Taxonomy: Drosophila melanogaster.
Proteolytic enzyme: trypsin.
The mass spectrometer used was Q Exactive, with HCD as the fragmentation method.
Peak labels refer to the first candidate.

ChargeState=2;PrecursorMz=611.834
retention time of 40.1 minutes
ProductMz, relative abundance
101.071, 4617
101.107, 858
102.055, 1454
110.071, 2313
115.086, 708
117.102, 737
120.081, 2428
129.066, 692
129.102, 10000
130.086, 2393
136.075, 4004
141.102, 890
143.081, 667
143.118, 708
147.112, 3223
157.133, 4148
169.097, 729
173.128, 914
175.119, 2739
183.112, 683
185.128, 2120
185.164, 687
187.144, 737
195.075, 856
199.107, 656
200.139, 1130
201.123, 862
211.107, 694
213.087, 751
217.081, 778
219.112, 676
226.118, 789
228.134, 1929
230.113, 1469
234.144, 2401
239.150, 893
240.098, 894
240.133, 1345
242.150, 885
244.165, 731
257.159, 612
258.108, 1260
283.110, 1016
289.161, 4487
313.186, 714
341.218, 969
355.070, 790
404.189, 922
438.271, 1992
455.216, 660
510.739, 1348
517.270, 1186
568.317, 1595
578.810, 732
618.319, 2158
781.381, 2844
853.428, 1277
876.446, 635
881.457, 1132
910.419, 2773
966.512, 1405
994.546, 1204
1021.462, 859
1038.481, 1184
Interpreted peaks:
ion	m/z
y1	147.112
y2	234.144
y5++	289.161
y7	853.428
y8	966.512
b2	257.159
b7	876.446
y1-H2O	129.102
y1-NH3	130.086
b2-H2O	239.150
b2-NH3	240.133
a1	101.107
imm. Q	101.071
imm. E	102.055
imm. F	120.081
Top candidate: KQLFEETISK
How sure: probable, 90%
Next best: none in contention
Explained intensity: 38%
Backbone bonds with an ion: 6 of 9
From protein: Dehydrogenase/reductase 4 (Dhrs4, Q9VRJ4)
Protein positions: 136-145
Species: Drosophila melanogaster
Measured neutral mass: 1221.653 Da
Residues whose order the peaks leave open: K1-Q2, F4-E5, E6-T7